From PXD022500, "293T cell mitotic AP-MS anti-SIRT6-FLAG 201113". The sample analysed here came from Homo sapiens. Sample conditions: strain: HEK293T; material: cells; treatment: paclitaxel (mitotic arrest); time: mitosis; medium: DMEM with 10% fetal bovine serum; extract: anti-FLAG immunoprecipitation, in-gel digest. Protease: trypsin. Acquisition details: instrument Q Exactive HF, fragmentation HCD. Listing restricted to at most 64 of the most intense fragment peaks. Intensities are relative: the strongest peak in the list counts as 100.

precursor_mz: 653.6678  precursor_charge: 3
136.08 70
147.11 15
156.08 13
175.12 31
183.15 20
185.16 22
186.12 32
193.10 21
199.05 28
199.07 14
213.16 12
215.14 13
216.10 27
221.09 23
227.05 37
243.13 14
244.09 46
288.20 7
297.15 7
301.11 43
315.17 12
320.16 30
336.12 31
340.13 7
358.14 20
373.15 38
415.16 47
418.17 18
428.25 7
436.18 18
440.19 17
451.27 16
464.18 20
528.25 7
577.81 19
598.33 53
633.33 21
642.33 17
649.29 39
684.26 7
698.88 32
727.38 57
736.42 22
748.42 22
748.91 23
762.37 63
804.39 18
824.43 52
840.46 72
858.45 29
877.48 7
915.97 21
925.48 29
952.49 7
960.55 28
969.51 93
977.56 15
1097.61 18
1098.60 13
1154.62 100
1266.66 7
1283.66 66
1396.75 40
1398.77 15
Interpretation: [Carbamidomethyl]-ADGYVLEGKELEFYLR
How sure: 65%
Alternatives: AD[Carbamidomethyl]GYVLEGKELEFYLR (confidence 15%); another sequence or form (confidence 20%)
The site of the modification is ambiguous.
Precursor neutral mass: 1957.982 Da
Annotation for the first candidate: 175.12 y(1); 288.20 y(2); 451.27 y(3); 598.33 y(4); 727.38 y(5); 840.46 y(6); 969.51 y(7); 1097.61 y(8); 1154.62 y(9); 577.81 y(9)^2; 1283.66 y(10); 642.33 y(10)^2; 1396.75 y(11); 698.88 y(11)^2; 748.42 y(12)^2; 858.45 y(14)^2; 915.97 y(15)^2; 244.09 b(2); 301.11 b(3); 464.18 b(4); 633.33 y(10)-H2O^2; 216.10 a(2); 436.18 a(4); 185.16 int(VL-CO); 186.12 int(GK); 193.10 int(GY-CO); 213.16 int(VL); 215.14 int(LE-CO); 221.09 int(GY); 243.13 int(LE); 297.15 int(EGK-H2O); 315.17 int(EGK); 320.16 int(GYV); 336.12 int(DGY); 428.25 int(LEGK); 136.08 immonium Y; 748.91 y(12)^2 iso1